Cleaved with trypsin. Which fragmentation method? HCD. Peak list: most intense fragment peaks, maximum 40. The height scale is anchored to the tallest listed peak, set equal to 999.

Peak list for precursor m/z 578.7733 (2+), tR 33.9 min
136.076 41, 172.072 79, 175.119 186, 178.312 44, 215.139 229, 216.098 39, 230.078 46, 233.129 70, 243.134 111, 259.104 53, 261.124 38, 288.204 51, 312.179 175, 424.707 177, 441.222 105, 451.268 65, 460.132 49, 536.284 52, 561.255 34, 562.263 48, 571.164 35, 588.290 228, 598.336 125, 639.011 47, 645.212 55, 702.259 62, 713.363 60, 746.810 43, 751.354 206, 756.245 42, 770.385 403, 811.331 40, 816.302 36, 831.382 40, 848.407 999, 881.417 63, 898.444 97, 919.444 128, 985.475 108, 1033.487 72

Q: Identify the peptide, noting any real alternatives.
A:
1) GNSQGDFYIR, probability 99%

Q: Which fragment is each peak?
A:
imm. Y	136.08
b2	172.07
y1	175.12
b3	259.10
y2	288.20
y3	451.27
y4	598.34
y5	713.36
y6	770.39
y7-NH3	881.42
y7	898.44
y8	985.48

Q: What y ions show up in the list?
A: y1, y2, y3, y4, y5, y6, y7 and y8.

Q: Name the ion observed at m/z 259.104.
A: The signal at m/z 259.104 is annotated b3: the first 3 residues (GNS), charge 1+.

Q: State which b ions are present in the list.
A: b2 and b3.